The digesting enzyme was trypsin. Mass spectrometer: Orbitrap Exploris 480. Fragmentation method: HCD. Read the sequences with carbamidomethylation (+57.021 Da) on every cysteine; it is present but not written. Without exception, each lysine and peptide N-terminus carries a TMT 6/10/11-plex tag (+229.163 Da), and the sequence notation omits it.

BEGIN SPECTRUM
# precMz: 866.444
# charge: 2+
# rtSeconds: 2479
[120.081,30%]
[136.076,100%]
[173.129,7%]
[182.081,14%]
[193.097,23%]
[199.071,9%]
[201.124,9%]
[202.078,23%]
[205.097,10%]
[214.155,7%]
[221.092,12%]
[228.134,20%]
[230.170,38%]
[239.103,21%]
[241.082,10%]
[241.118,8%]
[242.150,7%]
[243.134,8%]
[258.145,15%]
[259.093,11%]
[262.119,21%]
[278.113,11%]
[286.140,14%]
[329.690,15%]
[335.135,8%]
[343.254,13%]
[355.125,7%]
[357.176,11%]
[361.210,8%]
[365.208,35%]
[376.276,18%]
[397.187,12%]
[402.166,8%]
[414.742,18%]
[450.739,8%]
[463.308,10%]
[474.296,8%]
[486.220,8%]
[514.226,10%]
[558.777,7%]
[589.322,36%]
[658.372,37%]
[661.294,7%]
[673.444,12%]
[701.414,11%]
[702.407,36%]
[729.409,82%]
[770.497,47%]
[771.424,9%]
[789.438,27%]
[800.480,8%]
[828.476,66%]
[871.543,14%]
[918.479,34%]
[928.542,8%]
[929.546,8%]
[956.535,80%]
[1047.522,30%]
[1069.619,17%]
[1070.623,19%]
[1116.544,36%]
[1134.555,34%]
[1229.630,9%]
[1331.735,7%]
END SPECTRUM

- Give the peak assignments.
  182.081 -> y1 +Y, 239.103 -> y2 +G, 402.166 -> y3 +Y, 343.254 -> b1 +I, 658.372 -> b4 +SNN, 729.409 -> b5 +A, 828.476 -> b6 +V, 956.535 -> b7 +Q, 1069.619 -> b8 +I, 221.092 -> y2-H2O, 701.414 -> a5, 800.480 -> a6, 928.542 -> a7, 262.119 -> int FGG, 278.113 -> int GGY, 335.135 -> int GGYG, 120.081 -> F immonium, 136.076 -> Y immonium, 230.170 -> cleaved tag, 929.546 -> a7 isotope, 1070.623 -> b8 isotope

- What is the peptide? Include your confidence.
  - ISNNAVQIFGGYGY: 0.90

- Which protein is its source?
  Cyclohexane-1-carbonyl-CoA dehydrogenase (EU348_10910, A0A411DMS0, Chryseobacterium indologenes), residues 330 to 343 (shared; other genes: 2).

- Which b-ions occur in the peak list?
  b1, b4, b5, b6, b7 and b8.